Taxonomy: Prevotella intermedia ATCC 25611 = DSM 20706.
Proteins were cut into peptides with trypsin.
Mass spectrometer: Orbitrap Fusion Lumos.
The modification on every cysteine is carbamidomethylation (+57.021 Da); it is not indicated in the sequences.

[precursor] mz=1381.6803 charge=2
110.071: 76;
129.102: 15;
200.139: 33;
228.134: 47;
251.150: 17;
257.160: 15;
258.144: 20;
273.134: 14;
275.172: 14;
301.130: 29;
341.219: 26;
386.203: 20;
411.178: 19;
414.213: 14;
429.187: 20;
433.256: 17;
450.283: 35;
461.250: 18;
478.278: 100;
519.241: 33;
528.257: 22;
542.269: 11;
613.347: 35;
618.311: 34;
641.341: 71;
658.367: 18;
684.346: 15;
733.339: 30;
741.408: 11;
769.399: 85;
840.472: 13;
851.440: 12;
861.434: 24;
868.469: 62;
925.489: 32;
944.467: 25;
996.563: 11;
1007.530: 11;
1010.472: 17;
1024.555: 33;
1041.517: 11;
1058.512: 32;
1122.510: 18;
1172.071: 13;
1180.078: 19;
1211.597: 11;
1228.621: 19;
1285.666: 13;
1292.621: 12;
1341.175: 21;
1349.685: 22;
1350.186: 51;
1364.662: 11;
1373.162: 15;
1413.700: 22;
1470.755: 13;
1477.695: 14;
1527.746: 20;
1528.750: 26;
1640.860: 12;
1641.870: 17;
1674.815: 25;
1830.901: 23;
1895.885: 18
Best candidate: NLLHYQVGVFNGQGINM(ox)KDVDEQK
Estimated confidence: near certain, 99%
Mass error: -1.2 ppm; Intensity explained: 89%; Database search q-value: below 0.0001
Matched peaks: {"110.071": "immonium H", "129.102": "y1-18", "200.139": "a2", "228.134": "b2", "251.150": "int. LH", "257.160": "y2-18", "258.144": "y2-17", "273.134": "int. HY-28", "275.172": "y2", "301.130": "int. HY", "341.219": "b3", "386.203": "y3-18", "414.213": "int. LHY", "429.187": "int. HYQ", "450.283": "a4", "461.250": "b4-17", "478.278": "b4", "519.241": "y4", "528.257": "int. HYQV", "542.269": "int. LHYQ", "613.347": "a5", "618.311": "y5", "641.341": "b5", "733.339": "y6", "741.408": "a6", "769.399": "b6", "840.472": "a7", "851.440": "b7-17", "861.434": "y7", "868.469": "b7", "925.489": "b8", "944.467": "y8-64", "996.563": "a9", "1007.530": "b9-17", "1024.555": "b9", "1058.512": "y9-64", "1122.510": "y9", "1180.078": "b21^2", "1228.621": "y11-64", "1285.666": "b11", "1292.621": "y11", "1349.685": "precursor-64^2", "1350.186": "precursor-64^2 iso1", "1373.162": "precursor-17^2", "1413.700": "y13-64", "1470.755": "b13", "1477.695": "y13", "1527.746": "y14-64", "1528.750": "y14-64 iso1", "1640.860": "b15", "1641.870": "b15 iso1", "1674.815": "y15-64", "1830.901": "y17-64"}